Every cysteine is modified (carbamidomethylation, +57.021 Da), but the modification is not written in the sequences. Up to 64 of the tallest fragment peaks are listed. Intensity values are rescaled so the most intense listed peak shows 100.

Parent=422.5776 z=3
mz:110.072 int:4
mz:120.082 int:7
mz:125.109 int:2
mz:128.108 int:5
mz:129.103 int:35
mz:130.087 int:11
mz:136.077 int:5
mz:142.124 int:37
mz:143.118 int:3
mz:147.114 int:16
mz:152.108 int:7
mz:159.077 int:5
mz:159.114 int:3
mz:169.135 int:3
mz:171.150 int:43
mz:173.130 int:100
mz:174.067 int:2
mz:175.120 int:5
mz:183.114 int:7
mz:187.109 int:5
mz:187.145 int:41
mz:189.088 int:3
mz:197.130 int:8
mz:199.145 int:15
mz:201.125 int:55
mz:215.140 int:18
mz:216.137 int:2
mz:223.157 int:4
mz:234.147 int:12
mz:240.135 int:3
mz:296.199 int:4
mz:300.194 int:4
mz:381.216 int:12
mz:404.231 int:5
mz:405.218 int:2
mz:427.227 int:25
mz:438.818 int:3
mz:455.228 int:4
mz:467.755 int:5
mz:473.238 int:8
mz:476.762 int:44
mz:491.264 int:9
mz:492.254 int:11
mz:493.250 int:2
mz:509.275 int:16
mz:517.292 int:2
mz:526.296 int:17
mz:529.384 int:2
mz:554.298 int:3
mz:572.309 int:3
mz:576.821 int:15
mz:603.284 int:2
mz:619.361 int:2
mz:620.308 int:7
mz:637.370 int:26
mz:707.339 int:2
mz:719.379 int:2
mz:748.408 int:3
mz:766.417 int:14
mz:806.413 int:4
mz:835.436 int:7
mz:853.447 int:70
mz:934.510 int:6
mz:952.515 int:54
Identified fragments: y1 +K (147.114) | y2 +S (234.147) | y3 +F (381.216) | y4 +Q (509.275) | y5 +K (637.370) | y6 +E (766.417) | y7 +S (853.447) | y7(2+) (427.227) | y8 +V (952.515) | y8(2+) (476.762) | y9(2+) +V (526.296) | y10(2+) +T (576.821) | b2 +IT (215.140) | y1-18 (129.103) | y1-17 (130.087) | y2-18 (216.137) | y4-18 (491.264) | y4-17 (492.254) | y5-18 (619.361) | y6-18 (748.408) | y7-18 (835.436) | y8-18 (934.510) | y8-18(2+) (467.755) | y9-18(2+) (517.292) | b2-18 (197.130) | b3-18 (296.199) | a2 (187.145) | VS-28 internal (159.114) | VV-28 internal (171.150) | TV-28 internal (173.130) | TV-18 internal (183.114) | VS internal (187.109) | VV internal (199.145) | TV internal (201.125) | TVV internal (300.194) | KQF internal (404.231) | SEKQ internal (473.238) | F immonium (120.082)
Top hit: ITVVSEKQFSK
Probability correct: 99%
Elemental formula: C57H96N14O18
Calculated mass: 1264.7027 Da
Error: +6.5 ppm
Protein: Ribosomal protein eL22-like (RPL22L1, Q6P5R6)
Protein positions: 64-74
Organism: Homo sapiens
Measured neutral mass: 1264.711 Da
Stretches of unproven order: none

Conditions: The sample is from Homo sapiens. The proteins were cleaved with trypsin. Fragmentation method: HCD.